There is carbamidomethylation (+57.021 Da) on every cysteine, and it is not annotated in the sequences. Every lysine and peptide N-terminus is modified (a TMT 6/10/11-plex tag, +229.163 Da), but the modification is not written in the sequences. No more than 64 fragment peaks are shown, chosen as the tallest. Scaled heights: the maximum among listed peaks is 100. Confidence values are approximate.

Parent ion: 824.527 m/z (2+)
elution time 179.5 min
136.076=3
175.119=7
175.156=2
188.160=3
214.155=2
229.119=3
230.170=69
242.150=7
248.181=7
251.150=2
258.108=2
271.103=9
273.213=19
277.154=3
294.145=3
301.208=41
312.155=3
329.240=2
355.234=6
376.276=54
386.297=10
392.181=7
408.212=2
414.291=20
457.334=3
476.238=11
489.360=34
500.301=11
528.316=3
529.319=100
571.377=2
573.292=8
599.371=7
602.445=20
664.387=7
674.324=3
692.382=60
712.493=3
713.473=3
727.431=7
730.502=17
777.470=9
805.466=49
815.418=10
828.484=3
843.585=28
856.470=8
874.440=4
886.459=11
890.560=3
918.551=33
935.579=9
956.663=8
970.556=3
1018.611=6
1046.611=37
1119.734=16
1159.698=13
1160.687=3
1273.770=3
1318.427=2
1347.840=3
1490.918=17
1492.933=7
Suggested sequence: ALDYILQIIK
Estimated confidence: high
Molecular formula: C73[13C]8H136N14[15N]2O19; Calculated mass: 1647.0377 Da; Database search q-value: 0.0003; Measured neutral mass: 1647.039 Da; Stretches of unproven order: none
Interpreted peaks: Imm-Y = 136.076 | int(LQ-CO) = 214.155 | int(LD) = 229.119 | intact tag = 230.170 | int(LQ) = 242.150 | a(1) = 273.213 | int(YI) = 277.154 | b(1) = 301.208 | int(ILQ) = 355.234 | y(1) = 376.276 | a(2) = 386.297 | int(LDY) = 392.181 | b(2) = 414.291 | y(2) = 489.360 | b(3) = 529.319 | y(3) = 602.445 | a(4) = 664.387 | b(4) = 692.382 | y(4)-H2O = 712.493 | y(4)-NH3 = 713.473 | y(4) = 730.502 | a(5) = 777.470 | b(5) = 805.466 | y(5) = 843.585 | a(6) = 890.560 | b(6) = 918.551 | y(6) = 956.663 | a(7) = 1018.611 | b(7) = 1046.611 | y(7) = 1119.734 | b(8) = 1159.698 | y(9) = 1347.840

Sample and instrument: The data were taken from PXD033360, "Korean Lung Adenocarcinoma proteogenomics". The biological material was derived from Homo sapiens. Proteins were proteolysed with trypsin. MS/MS on Q Exactive, fragmentation by HCD.